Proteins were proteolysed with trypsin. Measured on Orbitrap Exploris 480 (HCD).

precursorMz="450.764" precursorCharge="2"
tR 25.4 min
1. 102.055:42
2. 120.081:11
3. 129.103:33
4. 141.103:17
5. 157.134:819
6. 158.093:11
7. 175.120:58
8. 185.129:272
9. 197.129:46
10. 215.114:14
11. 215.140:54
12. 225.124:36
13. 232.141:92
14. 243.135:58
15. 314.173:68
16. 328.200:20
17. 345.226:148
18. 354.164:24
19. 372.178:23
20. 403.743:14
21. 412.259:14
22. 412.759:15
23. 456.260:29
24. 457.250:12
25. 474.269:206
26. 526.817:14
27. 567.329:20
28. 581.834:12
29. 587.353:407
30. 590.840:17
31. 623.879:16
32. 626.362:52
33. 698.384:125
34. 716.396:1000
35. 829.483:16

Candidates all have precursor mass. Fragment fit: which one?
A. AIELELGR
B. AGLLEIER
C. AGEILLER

A (AIELELGR). The counts of b and y ions that match are 9 for A, 2 for B and 2 for C.

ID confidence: very high
Fragment assignments:
| m/z | ion |
|---|---|
| 102.06 | Imm-E |
| 157.13 | a2 |
| 158.09 | y1-NH3 |
| 175.12 | y1 |
| 185.13 | b2 |
| 215.11 | y2-NH3 |
| 215.14 | internal-IE-CO |
| 225.12 | internal-IE-H2O |
| 232.14 | y2 |
| 243.14 | internal-IE |
| 314.17 | b3 |
| 328.20 | y3-NH3 |
| 345.23 | y3 |
| 354.16 | internal-ELE-H2O |
| 372.18 | internal-ELE |
| 456.26 | y4-H2O |
| 474.27 | y4 |
| 587.35 | y5 |
| 698.38 | y6-H2O |
| 716.40 | y6 |
| 829.48 | y7 |